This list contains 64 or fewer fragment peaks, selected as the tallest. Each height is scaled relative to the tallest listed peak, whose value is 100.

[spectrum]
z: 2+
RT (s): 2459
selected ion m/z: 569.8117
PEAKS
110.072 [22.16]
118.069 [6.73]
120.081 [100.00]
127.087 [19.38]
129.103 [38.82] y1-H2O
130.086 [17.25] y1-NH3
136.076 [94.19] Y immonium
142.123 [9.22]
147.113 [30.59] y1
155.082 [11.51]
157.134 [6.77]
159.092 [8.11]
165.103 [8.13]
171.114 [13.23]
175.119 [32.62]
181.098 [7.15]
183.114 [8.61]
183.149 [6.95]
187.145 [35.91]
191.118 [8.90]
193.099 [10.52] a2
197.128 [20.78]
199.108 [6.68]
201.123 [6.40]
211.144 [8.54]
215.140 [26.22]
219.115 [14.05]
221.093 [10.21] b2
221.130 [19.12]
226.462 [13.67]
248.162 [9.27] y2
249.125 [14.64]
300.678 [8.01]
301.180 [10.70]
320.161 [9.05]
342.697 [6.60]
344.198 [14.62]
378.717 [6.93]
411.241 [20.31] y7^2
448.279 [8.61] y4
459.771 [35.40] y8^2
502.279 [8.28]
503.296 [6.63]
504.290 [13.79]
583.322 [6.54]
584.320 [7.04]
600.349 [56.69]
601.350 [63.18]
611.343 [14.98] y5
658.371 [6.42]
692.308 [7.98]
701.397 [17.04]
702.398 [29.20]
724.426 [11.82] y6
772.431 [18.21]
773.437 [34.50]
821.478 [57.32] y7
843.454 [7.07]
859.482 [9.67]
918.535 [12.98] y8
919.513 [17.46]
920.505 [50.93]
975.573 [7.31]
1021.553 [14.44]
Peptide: YGPPLYSLTK (very strong, 99%)
Modifications: none; Calculated monoisotopic mass: 1137.6070 Da; Error: +1.6 ppm; Share of listed intensity explained: 30%; Neutral mass: 1137.609 Da

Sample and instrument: The protease here was trypsin. Ions fragmented via HCD.